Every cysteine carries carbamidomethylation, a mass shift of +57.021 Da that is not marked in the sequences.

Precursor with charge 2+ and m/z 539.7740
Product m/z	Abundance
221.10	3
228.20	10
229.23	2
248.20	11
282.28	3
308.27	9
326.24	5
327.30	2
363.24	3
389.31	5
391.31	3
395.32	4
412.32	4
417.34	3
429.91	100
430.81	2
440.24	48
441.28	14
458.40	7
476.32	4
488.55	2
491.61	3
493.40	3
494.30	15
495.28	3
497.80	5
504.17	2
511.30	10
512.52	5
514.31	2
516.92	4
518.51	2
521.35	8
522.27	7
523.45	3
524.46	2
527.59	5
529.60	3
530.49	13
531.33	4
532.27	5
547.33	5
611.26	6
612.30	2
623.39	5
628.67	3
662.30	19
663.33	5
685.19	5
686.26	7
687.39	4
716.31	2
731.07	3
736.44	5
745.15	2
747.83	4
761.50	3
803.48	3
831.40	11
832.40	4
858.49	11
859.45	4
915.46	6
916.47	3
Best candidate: YGPVDALDTK, 99%
Formula: C48H75N11O17 | Precursor mass error: -0.7 ppm | Matched intensity: 44% | Bonds covered: 8 of 9 | Neutral mass: 1077.533 Da
Interpreted peaks: 221.10 (b2); 248.20 (y2); 363.24 (y3); 389.31 (a4); 417.34 (b4); 429.91 (y8++); 476.32 (y4); 514.31 (b5-H2O); 532.27 (b5); 547.33 (y5); 662.30 (y6); 663.33 (y6 M+1); 716.31 (b7); 761.50 (y7); 831.40 (b8); 832.40 (b8 M+1); 858.49 (y8); 859.45 (y8 M+1); 915.46 (y9); 916.47 (y9 M+1)

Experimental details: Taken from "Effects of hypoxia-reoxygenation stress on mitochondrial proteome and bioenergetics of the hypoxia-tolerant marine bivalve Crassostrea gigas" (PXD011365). This sample is of Magallana gigas origin. Conditions of this sample: material: gill mitochondria; extract: phosphoprotein-enriched mitochondrial proteins. Proteins were digested with trypsin. The fragment scans are low resolution (about ±0.5 m/z).